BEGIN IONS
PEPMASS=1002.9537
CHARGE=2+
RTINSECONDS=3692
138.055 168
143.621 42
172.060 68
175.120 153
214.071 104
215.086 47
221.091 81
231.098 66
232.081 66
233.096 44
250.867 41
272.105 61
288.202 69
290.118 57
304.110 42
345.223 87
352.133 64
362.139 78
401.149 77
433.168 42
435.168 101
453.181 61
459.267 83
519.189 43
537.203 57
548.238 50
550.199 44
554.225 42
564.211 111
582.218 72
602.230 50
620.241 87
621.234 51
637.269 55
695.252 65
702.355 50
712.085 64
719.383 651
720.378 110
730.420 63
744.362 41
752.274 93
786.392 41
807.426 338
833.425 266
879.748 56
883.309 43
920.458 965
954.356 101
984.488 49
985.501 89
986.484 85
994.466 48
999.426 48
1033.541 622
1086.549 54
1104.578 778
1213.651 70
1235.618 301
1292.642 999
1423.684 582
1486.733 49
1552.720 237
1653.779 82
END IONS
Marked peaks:
mz,ion
175.12,y1
288.20,y2
345.22,y3
459.27,y4
719.38,y6
833.43,y7
920.46,y8
1033.54,y9
1104.58,y10
1235.62,y11
1292.64,y12
1423.68,y13
1552.72,y14
1653.78,y15
221.09,b2
352.13,b3
453.18,b4
582.22,b5
702.36,y6-NH3
435.17,b4-H2O
564.21,b5-H2O
695.25,b6-H2O
752.27,b7-H2O
883.31,b8-H2O
954.36,b9-H2O
554.23,a5
215.09,int. MT-H2O
231.10,int. TE
233.10,int. MT
272.11,int. GMT-H2O
290.12,int. GMT
362.14,int. MTE
Peptide: YGMTEMGMAISNPYNGIR
Conf.: confident, 99%
Alternative assignments: none found
Share of listed intensity explained: 76%
Bond coverage: 15 of 17
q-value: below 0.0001
Observed mass: 2003.893 Da
Order not fixed by the main ion series: Y1-G2, P13-Y14

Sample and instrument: The sample analysed here came from Maribacter sp. MAR_2009_72. Recorded for this sample: strain: MAR_2009_72 (DSM 29384); material: cells; medium: HaHa_100V with 0.3 g/L casamino acids; treatment: galactose; dose: 2 g/L; time: harvest at OD600 0.25. For digestion, trypsin was used. Run on Q Exactive HF, fragmented with HCD.